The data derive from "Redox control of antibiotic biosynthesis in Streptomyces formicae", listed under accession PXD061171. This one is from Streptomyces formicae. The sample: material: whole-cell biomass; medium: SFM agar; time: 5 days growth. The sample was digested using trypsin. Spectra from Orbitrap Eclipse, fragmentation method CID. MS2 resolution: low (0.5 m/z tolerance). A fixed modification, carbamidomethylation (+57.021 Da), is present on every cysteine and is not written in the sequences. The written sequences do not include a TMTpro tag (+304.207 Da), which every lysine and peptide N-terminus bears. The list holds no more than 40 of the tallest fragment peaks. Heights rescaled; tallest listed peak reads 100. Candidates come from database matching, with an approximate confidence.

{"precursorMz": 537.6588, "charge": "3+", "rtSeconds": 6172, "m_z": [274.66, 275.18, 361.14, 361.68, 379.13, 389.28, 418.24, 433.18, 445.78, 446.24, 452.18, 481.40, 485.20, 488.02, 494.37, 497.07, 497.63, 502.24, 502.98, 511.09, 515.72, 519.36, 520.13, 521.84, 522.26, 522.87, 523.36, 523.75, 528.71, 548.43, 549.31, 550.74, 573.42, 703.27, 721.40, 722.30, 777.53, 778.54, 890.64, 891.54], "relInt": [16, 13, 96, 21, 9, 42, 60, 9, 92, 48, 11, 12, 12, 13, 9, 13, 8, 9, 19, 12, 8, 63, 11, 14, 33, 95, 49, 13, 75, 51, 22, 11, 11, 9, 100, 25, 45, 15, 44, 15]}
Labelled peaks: 361.68 [y7(2+)], 379.13 [y3], 452.18 [b1], 494.37 [b6(2+)], 522.87 [b7(2+)], 573.42 [b8(2+)], 721.40 [y7], 722.30 [y7 M+1], 777.53 [b4], 778.54 [b4 M+1], 890.64 [b5], 891.54 [b5 M+1]
Sequence: FVLLLPGTSFGR
Confidence: 90%
Chemical formula: C71[13C]7H124N16[15N]2O18; Calculated mass: 1609.9517 Da; Protein match: Fungal lipase-type domain-containing protein (KY5_0436c, A0A291Q1U2); Species: Streptomyces formicae; Measured neutral mass: 1609.955 Da; Stretches of unproven order: V2-L4, F10-R12